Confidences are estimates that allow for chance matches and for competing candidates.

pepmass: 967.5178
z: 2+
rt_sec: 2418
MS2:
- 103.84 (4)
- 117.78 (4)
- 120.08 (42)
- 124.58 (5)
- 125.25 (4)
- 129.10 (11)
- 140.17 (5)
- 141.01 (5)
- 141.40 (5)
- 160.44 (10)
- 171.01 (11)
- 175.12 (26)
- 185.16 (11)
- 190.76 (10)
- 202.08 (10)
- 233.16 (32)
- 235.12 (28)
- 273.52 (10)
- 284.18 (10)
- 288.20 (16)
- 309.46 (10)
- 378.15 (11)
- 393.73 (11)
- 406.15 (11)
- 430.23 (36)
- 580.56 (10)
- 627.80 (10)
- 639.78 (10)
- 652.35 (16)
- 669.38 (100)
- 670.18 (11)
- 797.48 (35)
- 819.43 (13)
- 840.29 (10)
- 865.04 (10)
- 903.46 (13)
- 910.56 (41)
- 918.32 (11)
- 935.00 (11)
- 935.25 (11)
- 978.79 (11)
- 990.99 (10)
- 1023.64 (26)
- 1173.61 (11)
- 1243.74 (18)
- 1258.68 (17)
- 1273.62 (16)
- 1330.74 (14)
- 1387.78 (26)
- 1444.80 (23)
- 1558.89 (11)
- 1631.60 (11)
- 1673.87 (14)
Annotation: 175.12 [y1+ +R]; 288.20 [y2+ +L]; 669.38 [y5+ +PHF]; 797.48 [y6+ +K]; 910.56 [y7+ +L]; 1023.64 [y8+ +I]; 1243.74 [y10+ +GY]; 1330.74 [y11+ +S]; 1387.78 [y12+ +G]; 1444.80 [y13+ +G]; 1673.87 [y15+ +DN]; 652.35 [y5-NH3+]; 233.16 [a2+]; 235.12 [int. PH]; 120.08 [imm. F]
Shortlist:
1. FLDNGGSGYILKPHFLR (confidence 99%)
Elemental formula: C91H136N24O23
Monoisotopic mass: 1933.0210 Da
Explained intensity: 53%
Cleavages seen: 11 of 16

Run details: Recorded for this sample: run type: standard. Note that fragmentation was by HCD. Origin: chemical peptide synthesis.